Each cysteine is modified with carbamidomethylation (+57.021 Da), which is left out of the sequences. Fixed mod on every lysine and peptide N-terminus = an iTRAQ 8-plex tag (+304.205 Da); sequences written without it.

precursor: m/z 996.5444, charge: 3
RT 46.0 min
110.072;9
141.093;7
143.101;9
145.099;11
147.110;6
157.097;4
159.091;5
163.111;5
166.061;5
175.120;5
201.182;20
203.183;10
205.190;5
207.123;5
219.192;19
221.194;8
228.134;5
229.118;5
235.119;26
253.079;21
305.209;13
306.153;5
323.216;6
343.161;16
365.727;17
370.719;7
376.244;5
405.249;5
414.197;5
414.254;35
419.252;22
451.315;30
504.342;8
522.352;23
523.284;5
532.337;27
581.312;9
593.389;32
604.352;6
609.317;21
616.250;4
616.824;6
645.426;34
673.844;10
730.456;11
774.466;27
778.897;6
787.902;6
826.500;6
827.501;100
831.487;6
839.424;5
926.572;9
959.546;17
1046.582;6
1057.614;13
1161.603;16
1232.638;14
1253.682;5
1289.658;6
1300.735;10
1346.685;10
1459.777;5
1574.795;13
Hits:
  NLIEGQSDAGGLDIGSVMVPHAAK | 0.99
Modified residues: only the fixed ones; Formula: C115[13C]14H215N35[15N]2O41S; Calculated mass: 2986.6007 Da; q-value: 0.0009; Precursor neutral mass: 2986.611 Da; Residues whose order the peaks leave open: G15-V17
Fragment annotation: 451.315 y1; 522.352 y2; 593.389 y3; 730.456 y4; 365.727 y4^2+; 827.501 y5; 414.254 y5^2+; 926.572 y6; 1057.614 y7; 1300.735 y10; 419.252 b1; 532.337 b2; 645.426 b3; 774.466 b4; 831.487 b5; 959.546 b6; 1046.582 b7; 1161.603 b8; 1232.638 b9; 1289.658 b10; 1346.685 b11; 1459.777 b12; 1574.795 b13; 504.342 a2; 207.123 internal-PH-28; 228.134 internal-GGL; 229.118 internal-LD; 235.119 internal-PH; 306.153 internal-PHA; 343.161 internal-GGLD; 110.072 imm(H)

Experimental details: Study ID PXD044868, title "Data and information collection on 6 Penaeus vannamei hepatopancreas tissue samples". Sampled organism(s): Penaeus vannamei. Experimental condition: material: hepatopancreas; treatment: white spot syndrome virus infection; time: 12 h post infection. The protease here was trypsin. Spectra from Q Exactive HF.